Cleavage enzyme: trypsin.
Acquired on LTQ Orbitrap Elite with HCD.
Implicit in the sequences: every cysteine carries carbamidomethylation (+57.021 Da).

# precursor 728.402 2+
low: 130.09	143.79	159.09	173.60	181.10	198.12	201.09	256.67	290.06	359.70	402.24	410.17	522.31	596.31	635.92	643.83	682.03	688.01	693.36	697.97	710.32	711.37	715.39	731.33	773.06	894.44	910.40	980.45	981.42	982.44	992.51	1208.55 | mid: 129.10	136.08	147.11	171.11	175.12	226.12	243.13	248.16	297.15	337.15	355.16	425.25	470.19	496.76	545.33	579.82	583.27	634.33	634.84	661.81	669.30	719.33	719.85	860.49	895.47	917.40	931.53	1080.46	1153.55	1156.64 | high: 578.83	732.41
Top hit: VAEPQAKPPTVYR
Estimated probability: 99%
Formula: C66H106N18O19 | Calculated monoisotopic mass: 1454.7882 Da | Share of listed intensity explained: 42% | Bonds covered: 6 of 12 | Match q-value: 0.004 | Neutral mass: 1454.789 Da | Order not shown by the fragments: V1-A2, P4-Q5, P8-Y12
Fragment ions:
  732.41 y_6
  578.83 y_10++
  1156.64 y_10
  931.53 y_8
  171.11 b_2
  860.49 y_7
  634.33 y_11-H2O++
  297.15 internal PQA
  175.12 y_1
  136.08 Y immonium
  337.15 internal EPQ-H2O
  634.84 y_11-NH3++
  355.16 internal EPQ
  715.39 y_6-NH3
  596.31 b_6